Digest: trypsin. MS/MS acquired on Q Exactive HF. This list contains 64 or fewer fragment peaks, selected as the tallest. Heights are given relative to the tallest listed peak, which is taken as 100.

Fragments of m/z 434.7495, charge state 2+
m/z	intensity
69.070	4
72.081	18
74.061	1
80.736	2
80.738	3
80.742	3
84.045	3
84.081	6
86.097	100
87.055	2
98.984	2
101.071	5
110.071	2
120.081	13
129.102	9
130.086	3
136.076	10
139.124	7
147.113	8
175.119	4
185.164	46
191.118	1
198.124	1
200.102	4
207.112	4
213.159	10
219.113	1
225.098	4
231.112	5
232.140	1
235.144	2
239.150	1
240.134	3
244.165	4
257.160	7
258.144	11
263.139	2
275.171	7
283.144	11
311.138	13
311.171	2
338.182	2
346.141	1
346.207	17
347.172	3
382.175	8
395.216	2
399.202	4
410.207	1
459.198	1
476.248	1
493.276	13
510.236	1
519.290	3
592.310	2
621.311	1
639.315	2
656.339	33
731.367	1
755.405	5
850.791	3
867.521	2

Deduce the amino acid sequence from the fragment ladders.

Taking the precursor at m/z 434.7495 with its charge of 2+, we get a neutral mass of 867.484 Da.

y series, C-terminal residue first, counted from water plus a proton (19.018):
y1 147.113: +128.095 = K
y2 275.171: +128.058 = Q
y3 346.207: +71.036 = A
y4 493.276: +147.069 = F
y5 656.339: +163.063 = Y
y6 755.405: +99.066 = V
Last y ion to MH+: 113.09 = L/I

The matching peptide is IVYFAQK; 867.485 Da is its calculated mass. These steps cannot tell L from I.

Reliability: confident, 99%
Assigned peaks: [(72.081, "imm. V"), (84.045, "imm. Q-NH3"), (84.081, "imm. K-NH3"), (86.097, "imm. L/I"), (101.071, "imm. Q"), (120.081, "imm. F"), (129.102, "y1-H2O"), (130.086, "y1-NH3"), (136.076, "imm. Y"), (147.113, "y1"), (185.164, "a2"), (191.118, "FA-CO internal"), (200.102, "AQ internal"), (213.159, "b2"), (219.113, "FA internal"), (235.144, "VY-CO internal"), (257.160, "y2-H2O"), (258.144, "y2-NH3"), (263.139, "VY internal"), (275.171, "y2"), (283.144, "YF-CO internal"), (311.138, "YF internal"), (346.207, "y3"), (347.172, "FAQ internal"), (382.175, "YFA internal"), (410.207, "VYF internal"), (476.248, "y4-NH3"), (493.276, "y4"), (510.236, "YFAQ internal"), (639.315, "y5-NH3"), (656.339, "y5"), (755.405, "y6")]